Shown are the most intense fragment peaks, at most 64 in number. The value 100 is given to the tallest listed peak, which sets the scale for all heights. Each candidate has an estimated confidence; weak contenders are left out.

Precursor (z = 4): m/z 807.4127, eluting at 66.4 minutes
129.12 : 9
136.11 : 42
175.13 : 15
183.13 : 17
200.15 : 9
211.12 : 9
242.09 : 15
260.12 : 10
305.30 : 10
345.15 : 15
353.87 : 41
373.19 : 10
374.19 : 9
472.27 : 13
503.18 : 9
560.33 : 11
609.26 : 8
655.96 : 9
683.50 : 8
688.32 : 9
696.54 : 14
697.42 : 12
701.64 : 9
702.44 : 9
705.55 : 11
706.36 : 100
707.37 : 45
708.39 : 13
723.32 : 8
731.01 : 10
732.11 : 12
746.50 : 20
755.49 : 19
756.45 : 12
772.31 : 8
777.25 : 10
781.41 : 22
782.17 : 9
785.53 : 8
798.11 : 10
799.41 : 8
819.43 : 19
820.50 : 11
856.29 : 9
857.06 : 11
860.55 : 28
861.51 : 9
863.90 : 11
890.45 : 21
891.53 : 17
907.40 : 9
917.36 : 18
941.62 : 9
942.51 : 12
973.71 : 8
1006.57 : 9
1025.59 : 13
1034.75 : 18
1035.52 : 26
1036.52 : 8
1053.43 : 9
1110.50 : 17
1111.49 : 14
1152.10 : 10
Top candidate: TTGIVMDSGDGVSH[Carbamidomethyl]TVPIYEGYALPHAILR [20%]; alternatively TTGIVMDSGD[Carbamidomethyl]GVSHTVPIYEGYALPHAILR [5%]; alternatively TTGIVMD[Carbamidomethyl]SGDGVSHTVPIYEGYALPHAILR [5%]
Precursor neutral mass: 3225.622 Da
Explained peaks for the leading candidate: 706.36 y6, 707.37 y6 M+1, 136.11 imm(Y), 353.87 y6++, 1035.52 y9-H2O, 890.45 y8, 819.43 y7, 1110.50 y10, 242.09 b3-H2O, 175.13 y1, 1111.49 y10 M+1, 472.27 y4 or b5, 820.50 y7 M+1, 373.19 b4, 305.30 y5++, 260.12 b3, 907.40 y16++, 1053.43 y9, 856.29 b17++ or y15++, 688.32 y6-H2O, 1036.52 y9-H2O M+1, 609.26 y5

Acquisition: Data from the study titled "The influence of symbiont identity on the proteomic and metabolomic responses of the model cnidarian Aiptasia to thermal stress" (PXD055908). Taxon: Exaiptasia diaphana. Experimental condition: material: host tissue fraction (symbionts removed). Digested with trypsin. Fragmentation was carried out by HCD, with Orbitrap Fusion Lumos as the instrument. Fragment masses are of low resolution, good to about 0.5 m/z.